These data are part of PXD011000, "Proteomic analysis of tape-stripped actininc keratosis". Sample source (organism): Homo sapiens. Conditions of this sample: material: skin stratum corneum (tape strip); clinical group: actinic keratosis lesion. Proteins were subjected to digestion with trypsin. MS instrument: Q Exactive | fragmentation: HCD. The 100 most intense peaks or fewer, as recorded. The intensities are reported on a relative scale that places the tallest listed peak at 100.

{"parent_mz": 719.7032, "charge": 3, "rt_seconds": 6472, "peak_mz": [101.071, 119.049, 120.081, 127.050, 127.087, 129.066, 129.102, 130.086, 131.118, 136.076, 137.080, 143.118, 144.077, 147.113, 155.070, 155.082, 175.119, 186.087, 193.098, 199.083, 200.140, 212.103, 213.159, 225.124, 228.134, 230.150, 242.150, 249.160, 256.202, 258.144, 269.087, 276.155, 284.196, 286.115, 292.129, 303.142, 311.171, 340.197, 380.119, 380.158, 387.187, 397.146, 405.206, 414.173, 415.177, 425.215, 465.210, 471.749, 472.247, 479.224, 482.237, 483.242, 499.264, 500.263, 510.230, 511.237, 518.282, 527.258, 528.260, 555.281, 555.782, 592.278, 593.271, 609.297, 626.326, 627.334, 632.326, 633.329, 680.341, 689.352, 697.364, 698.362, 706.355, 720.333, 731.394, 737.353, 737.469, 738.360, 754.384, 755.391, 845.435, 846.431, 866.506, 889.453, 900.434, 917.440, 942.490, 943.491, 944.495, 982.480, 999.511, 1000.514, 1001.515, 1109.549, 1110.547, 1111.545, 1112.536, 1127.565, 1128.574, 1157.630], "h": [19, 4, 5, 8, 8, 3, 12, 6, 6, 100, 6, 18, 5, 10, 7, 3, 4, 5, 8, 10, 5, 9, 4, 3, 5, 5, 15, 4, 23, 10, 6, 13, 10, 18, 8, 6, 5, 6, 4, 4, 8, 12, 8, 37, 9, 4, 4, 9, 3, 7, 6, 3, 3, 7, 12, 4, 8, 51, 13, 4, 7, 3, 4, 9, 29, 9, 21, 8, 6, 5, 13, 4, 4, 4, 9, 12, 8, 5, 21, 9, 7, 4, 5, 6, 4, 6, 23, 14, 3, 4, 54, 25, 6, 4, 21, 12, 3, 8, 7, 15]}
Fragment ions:
mz,ion
136.076,Imm-Y
999.511,y_9
527.258,b_4
414.173,b_3
626.326,b_5
1000.514,y_9 M+1
942.490,y_8
754.384,b_7
1110.547,y_10-NH3
632.326,y_5
101.071,Imm-Q
286.115,b_2
242.150,internal QL
943.491,y_8 M+1
697.364,b_6
528.260,b_4 M+1
276.155,y_2
1111.545,y_10-NH3 M+1
510.230,b_4-NH3
397.146,b_3-NH3
737.353,b_7-NH3
129.102,y_1-H2O
258.144,y_2-H2O
147.113,y_1
284.196,internal LVA
212.103,internal PN
627.334,b_5 M+1
415.177,b_3 M+1
731.394,y_6
755.391,b_7 M+1
471.749,y_8++
609.297,b_5-NH3
127.087,internal GP-CO
292.129,internal AGY
387.187,y_3-H2O
633.329,y_5 M+1
518.282,y_4
1127.565,y_10
500.263,y_9++
845.435,y_7
1128.574,y_10 M+1
137.080,Imm-Y M+1
1001.515,y_9 M+2
269.087,b_2-NH3
917.440,b_8
889.453,a_8
680.341,b_6-NH3
130.086,y_1-NH3
144.077,a_1
200.140,internal NL-CO
186.087,internal QG
311.171,internal PNV
738.360,b_7-NH3 M+1
228.134,internal NL
555.281,y_10-H2O++
698.362,b_6 M+1
982.480,y_9-NH3
425.215,internal PNVN
1109.549,y_10-H2O
511.237,b_4-NH3 M+1
213.159,internal LV
846.431,y_7 M+1
499.264,a_4
155.082,internal GP
472.247,y_8++ M+1
129.066,internal AG
944.495,y_8 M+2
Proposed sequence: [+57.0215]-NNQLVAGYLQGPNVNLEEK - likely, 65%
Neutral mass: 2156.088 Da